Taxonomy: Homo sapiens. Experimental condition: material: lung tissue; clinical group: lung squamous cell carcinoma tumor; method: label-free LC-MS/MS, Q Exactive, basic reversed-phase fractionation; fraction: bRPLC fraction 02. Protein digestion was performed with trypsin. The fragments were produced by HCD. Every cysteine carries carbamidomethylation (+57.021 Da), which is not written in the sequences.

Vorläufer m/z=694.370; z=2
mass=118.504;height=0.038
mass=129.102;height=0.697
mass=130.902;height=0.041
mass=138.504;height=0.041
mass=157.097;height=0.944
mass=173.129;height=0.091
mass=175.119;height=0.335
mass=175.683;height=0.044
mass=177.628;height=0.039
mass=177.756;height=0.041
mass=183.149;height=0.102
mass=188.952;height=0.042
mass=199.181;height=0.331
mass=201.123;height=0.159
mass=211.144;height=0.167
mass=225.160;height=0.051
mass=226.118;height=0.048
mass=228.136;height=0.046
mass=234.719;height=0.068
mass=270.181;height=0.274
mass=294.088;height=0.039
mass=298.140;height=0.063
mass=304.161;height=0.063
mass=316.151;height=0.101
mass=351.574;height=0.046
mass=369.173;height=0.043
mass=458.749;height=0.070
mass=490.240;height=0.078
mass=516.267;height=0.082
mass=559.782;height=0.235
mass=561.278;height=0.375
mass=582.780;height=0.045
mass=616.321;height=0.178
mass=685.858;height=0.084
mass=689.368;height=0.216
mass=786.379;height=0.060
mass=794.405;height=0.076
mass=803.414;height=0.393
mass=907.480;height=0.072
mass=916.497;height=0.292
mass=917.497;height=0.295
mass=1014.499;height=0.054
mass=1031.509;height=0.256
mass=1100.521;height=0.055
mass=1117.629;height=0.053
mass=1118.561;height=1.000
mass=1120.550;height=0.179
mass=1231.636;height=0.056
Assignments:
| m/z | ion |
|---|---|
| 129.102 | a1 |
| 157.097 | b1 |
| 173.129 | internal-IS-28 |
| 175.119 | y1 |
| 201.123 | internal-IS |
| 270.181 | b2 |
| 298.140 | internal-ISD-18 |
| 304.161 | y2 |
| 316.151 | internal-ISD |
| 458.749 | y7(2+) |
| 490.240 | y3 |
| 516.267 | y8(2+) |
| 559.782 | y9(2+) |
| 561.278 | y4 |
| 616.321 | y10(2+) |
| 685.858 | prec-17(2+) |
| 689.368 | y5 |
| 786.379 | y6-17 |
| 803.414 | y6 |
| 916.497 | y7 |
| 917.497 | y7 13C |
| 1014.499 | y8-17 |
| 1118.561 | y9 |
| 1231.636 | y10 |
Candidate sequences:
#1 [Carbamyl]-LISDINKAWER (99%)
Modifications: carbamylation on the N-terminus
Chemical formula: C61H98N18O19
Calculated mass: 1386.7256 Da
Matched intensity: 76%
Bond coverage: 10 of 10
Precursor neutral mass: 1386.725 Da